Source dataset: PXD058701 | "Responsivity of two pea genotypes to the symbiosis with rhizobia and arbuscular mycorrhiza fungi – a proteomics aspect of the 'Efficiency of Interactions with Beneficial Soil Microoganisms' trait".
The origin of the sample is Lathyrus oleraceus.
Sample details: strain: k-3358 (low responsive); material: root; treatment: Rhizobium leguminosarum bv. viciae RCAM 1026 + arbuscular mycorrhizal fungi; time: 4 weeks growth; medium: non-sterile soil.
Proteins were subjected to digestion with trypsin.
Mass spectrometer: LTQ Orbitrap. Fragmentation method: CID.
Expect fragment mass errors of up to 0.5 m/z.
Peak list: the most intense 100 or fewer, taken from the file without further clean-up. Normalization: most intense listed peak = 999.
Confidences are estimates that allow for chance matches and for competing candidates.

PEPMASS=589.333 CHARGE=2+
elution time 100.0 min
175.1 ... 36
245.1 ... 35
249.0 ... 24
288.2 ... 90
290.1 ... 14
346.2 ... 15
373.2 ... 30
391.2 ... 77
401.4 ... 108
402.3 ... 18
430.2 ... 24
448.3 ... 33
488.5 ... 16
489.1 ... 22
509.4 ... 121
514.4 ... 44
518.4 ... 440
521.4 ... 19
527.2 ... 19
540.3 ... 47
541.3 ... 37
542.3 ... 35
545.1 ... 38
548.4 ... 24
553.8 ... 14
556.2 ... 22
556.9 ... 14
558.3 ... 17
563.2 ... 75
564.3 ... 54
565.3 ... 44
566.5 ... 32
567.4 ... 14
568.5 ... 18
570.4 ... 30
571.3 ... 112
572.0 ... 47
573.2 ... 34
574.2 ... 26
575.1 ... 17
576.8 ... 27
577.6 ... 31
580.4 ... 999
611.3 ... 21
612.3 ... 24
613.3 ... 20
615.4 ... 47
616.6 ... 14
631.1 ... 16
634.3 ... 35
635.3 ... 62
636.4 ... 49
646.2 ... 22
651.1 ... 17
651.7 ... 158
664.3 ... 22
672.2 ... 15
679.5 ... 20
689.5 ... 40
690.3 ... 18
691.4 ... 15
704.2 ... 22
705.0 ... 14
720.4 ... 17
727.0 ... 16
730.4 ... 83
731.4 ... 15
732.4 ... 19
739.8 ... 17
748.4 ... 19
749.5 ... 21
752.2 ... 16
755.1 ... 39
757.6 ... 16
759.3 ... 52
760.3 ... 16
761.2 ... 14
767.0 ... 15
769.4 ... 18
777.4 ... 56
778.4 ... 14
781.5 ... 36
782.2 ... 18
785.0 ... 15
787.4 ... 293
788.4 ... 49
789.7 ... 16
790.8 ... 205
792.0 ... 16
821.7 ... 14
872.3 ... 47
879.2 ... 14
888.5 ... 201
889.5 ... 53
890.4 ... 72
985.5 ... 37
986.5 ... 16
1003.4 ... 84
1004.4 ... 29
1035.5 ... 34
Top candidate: AAFTGDTLLIR
Confidence: 0.99
Next best: none found
PTMs: none | Molecular formula: C53H88N14O16 | Theoretical neutral mass: 1176.6503 Da | Bond coverage: 9 of 10 | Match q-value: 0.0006
Ions assigned:
y1: 175.1
y2: 288.2
b4-H2O: 373.2
b4: 391.2
y3: 401.4
y3 isotope: 402.3
b5-H2O: 430.2
b5: 448.3
y9-H2O 2+: 509.4
y4: 514.4
y9 2+: 518.4
b6: 563.2
precursor-H2O 2+: 580.4
y5: 615.4
y5 isotope: 616.6
b7-H2O: 646.2
b7: 664.3
y6: 730.4
y6 isotope: 731.4
b8-H2O: 759.3
b8-H2O isotope: 760.3
b8: 777.4
b8 isotope: 778.4
y7: 787.4
y7 isotope: 788.4
y8: 888.5
y8 isotope: 889.5
b9: 890.4
b10-H2O: 985.5
b10-H2O isotope: 986.5
b10: 1003.4
b10 isotope: 1004.4
y9: 1035.5